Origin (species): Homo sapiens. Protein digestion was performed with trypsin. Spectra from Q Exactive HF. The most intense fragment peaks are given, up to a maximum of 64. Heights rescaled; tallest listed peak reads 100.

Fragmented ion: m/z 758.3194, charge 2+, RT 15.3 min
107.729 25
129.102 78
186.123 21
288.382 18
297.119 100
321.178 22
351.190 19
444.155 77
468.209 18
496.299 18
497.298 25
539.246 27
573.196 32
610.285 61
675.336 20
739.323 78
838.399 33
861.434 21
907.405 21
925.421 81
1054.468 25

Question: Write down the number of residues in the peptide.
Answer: Residue count: 14.

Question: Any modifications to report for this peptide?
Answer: Yes, modified as follows: oxidation on M4 and oxidation on M11.

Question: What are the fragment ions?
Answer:
mz,ion
129.102,y1-18
297.119,b3-18
321.178,y3
444.155,b4-18
468.209,y4
539.246,y5
573.196,b5-18
610.285,y6
739.323,y7
838.399,y8
907.405,y9-18
925.421,y9
1054.468,y10

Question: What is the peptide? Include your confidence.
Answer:
  EGQM(+15.99)ESVEAAM(+15.99)SSK	99%

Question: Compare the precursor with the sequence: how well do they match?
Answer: The m/z should be 758.3187 in theory, so the error is +0.9 ppm.

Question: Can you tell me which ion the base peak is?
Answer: You are looking at b3-18 at m/z 297.119, which corresponds to the first 3 residues (EGQ), charge 1+ after loss of water.